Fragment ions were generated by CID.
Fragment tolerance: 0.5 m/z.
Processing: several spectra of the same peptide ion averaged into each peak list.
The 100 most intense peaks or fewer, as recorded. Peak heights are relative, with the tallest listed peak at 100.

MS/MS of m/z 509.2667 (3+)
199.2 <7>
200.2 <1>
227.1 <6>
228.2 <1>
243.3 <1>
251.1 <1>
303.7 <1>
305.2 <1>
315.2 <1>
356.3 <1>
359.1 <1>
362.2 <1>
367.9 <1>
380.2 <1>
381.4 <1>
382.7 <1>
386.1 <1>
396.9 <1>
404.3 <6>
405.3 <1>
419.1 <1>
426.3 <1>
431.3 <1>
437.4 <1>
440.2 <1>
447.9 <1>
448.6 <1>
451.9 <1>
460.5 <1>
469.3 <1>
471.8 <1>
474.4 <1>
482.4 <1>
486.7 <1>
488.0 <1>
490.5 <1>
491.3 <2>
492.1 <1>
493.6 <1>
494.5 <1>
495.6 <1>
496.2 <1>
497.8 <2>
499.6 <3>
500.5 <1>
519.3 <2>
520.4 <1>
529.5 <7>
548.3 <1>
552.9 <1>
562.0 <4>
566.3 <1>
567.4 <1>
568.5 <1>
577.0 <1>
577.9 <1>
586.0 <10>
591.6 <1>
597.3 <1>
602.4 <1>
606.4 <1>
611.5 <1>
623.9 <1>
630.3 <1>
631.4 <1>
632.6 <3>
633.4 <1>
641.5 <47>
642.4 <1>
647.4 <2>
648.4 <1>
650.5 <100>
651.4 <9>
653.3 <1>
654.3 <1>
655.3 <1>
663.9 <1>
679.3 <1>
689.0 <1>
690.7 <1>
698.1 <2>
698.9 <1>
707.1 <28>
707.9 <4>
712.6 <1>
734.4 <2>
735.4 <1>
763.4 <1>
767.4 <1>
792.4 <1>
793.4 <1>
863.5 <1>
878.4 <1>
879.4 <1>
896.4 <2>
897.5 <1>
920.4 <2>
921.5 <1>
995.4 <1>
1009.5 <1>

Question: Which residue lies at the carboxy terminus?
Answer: K (lysine).

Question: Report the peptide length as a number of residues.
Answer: Peptide length = 14 residues.

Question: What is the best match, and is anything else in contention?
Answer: LLELHGESQDVGTK, 0.99

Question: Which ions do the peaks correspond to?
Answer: 199.2 [a2] | 227.1 [b2] | 404.3 [y4] | 405.3 [y4+i] | 529.5 [y10(2+)] | 562.0 [b10(2+)] | 586.0 [y11(2+)] | 641.5 [y12-H2O(2+)] | 650.5 [y12(2+)] | 707.1 [y13(2+)] | 734.4 [y7] | 735.4 [y7+i] | 920.4 [y9] | 921.5 [y9+i]

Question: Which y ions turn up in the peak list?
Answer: y4, y7, y9, y10, y11, y12 and y13.